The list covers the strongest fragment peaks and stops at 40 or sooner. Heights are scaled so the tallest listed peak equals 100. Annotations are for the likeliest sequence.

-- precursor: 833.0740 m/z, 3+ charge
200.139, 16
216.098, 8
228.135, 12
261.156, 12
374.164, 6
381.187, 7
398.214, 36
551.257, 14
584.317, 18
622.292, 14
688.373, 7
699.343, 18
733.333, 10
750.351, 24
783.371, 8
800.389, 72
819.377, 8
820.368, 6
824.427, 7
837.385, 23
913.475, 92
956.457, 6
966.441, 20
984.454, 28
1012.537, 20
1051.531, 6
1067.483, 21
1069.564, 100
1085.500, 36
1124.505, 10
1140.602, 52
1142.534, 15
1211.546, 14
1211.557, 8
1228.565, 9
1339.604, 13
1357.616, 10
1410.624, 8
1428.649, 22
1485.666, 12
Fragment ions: {"y2": 261.156, "y3": 398.214, "y5": 584.317, "y6": 699.343, "y7": 800.389, "y8": 913.475, "y9": 1012.537, "y10": 1069.564, "y11": 1140.602, "b2": 228.135, "b5": 551.257, "b6": 622.292, "b7": 750.351, "b8": 837.385, "b9": 984.454, "b10": 1085.500, "b13": 1357.616, "b14": 1428.649, "b15": 1485.666, "y3-NH3": 381.187, "b7-NH3": 733.333, "b8-H2O": 819.377, "b9-H2O": 966.441, "b10-H2O": 1067.483, "b11-H2O": 1124.505, "b12-H2O": 1211.546, "b13-H2O": 1339.604, "a2": 200.139, "a9": 956.457, "internal QS": 216.098, "internal TGSQ": 374.164}
Top candidate: NLGHEAQSFTGSQAGVITDSVHNK (confidence 0.99)
Modified residues: none
Elemental formula: C105H165N33O38
Share of listed intensity explained: 91%
Backbone bonds with an ion: 16 of 23
Protein match: Aspartokinase (ask1, A0ABY3Z3I3)
Residues: 87-110
Species: Streptomyces rimosus
Measured neutral mass: 2496.200 Da

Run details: Species of origin: Streptomyces rimosus subsp. rimosus. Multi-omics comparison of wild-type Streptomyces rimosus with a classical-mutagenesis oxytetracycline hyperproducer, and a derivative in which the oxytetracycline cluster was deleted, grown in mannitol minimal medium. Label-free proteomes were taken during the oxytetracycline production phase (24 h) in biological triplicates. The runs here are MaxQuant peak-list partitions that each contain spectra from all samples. Recorded for this sample: material: cells. The protein sample was treated with trypsin for digestion. The instrument in this experiment was Q Exactive HF. Charge deconvolution was applied to those fragments whose charge was readable.